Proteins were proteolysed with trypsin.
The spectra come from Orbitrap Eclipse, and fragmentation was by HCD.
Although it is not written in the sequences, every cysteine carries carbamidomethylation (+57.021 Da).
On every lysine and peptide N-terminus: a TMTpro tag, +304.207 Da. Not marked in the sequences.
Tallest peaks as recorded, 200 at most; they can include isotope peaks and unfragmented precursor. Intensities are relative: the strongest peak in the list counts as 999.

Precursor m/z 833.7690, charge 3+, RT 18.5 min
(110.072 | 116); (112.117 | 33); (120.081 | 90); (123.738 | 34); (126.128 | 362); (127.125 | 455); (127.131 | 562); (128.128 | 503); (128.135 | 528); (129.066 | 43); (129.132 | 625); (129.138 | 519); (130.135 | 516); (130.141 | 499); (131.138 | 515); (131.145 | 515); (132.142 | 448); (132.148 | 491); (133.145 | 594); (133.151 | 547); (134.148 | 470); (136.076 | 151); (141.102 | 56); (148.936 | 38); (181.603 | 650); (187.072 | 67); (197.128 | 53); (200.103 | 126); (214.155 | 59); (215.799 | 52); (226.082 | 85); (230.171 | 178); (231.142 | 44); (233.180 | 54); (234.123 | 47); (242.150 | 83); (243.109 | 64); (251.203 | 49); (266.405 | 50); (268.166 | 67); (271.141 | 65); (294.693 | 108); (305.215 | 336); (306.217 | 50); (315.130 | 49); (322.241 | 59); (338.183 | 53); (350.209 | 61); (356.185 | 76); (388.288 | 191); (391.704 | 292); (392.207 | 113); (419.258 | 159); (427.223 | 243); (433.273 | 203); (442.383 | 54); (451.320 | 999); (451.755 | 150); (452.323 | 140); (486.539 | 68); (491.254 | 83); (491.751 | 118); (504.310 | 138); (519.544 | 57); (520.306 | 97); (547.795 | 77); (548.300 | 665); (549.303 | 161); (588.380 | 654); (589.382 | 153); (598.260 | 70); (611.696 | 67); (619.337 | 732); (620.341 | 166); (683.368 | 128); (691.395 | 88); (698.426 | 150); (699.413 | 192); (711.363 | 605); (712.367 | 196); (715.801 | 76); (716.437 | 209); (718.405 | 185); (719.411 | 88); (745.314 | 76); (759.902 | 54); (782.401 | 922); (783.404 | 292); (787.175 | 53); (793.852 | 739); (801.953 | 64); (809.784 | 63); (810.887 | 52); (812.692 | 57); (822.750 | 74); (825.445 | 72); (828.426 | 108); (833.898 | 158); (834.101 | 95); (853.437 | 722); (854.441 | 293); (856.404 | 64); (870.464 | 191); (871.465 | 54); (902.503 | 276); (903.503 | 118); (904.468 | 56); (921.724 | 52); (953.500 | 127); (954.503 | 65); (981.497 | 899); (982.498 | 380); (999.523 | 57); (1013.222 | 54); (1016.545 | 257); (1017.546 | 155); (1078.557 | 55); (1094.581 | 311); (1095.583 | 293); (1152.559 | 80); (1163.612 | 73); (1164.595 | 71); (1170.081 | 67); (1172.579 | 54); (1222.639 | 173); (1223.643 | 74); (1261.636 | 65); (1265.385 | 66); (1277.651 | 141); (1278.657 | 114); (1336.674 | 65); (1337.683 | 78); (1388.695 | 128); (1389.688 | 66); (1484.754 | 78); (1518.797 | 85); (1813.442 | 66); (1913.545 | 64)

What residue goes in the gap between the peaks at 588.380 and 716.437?
The observed gap, 128.057, agrees with the residue mass of glutamine (Q), 128.059.

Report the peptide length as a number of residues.
Peptide length = 16 residues.

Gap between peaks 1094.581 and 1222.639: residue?
A gap of 128.058 fits glutamine (Q), residue mass 128.059.

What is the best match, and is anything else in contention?
NEYAAQLQNFNGEQHK
Confidence: confident, 99%

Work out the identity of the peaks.
y1 451.320
b4 782.401
b6 981.497
b5 853.437
b2 548.300
y2 588.380
tag reporter 129.132
b3 711.363
tag reporter 133.145
tag reporter 127.131
tag reporter 133.151
tag reporter 128.135
tag reporter 129.138
tag reporter 130.135
tag reporter 131.138
tag reporter 131.145
tag reporter 128.128
tag reporter 130.141
tag reporter 132.148
tag reporter 134.148
tag reporter 127.125
tag reporter 132.142
b6 isotope 982.498
tag reporter 126.128
cleaved tag 305.215
b7 1094.581
b5 isotope 854.441
b7 isotope 1095.583
b4 isotope 783.404
y5 902.503
y6 1016.545
y3 716.437
b3 isotope 712.367
y3-NH3 699.413
b8 1222.639
b2 isotope 549.303
b1 419.258
y6 isotope 1017.546
y2 isotope 589.382
immonium Y 136.076
y5^2 451.755
y3-H2O 698.426
y8 1277.651
y1 isotope 452.323
y9-NH3 1388.695
a3 683.368
a6 953.500
internal-AQ 200.103
y5 isotope 903.503
immonium H 110.072
y8 isotope 1278.657
y2^2 294.693
a2 520.306
immonium F 120.081
y10 1518.797
internal-QL 242.150
b9 isotope 1337.683
b8 isotope 1223.643
y7 1163.612
a5 825.445
internal-GE 187.072
y9-NH3 isotope 1389.688
internal-AAQ 271.141
a6 isotope 954.503
b9 1336.674
internal-QN 243.109
y3-NH3^2 350.209
internal-QL-CO 214.155
y6-NH3 999.523
y10^2 759.902
cleaved tag isotope 306.217
internal-GEQ 315.130

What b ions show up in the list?
b1, b2, b3, b4, b5, b6, b7, b8 and b9.

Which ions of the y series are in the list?
y1, y2, y3, y5, y6, y7, y8 and y10.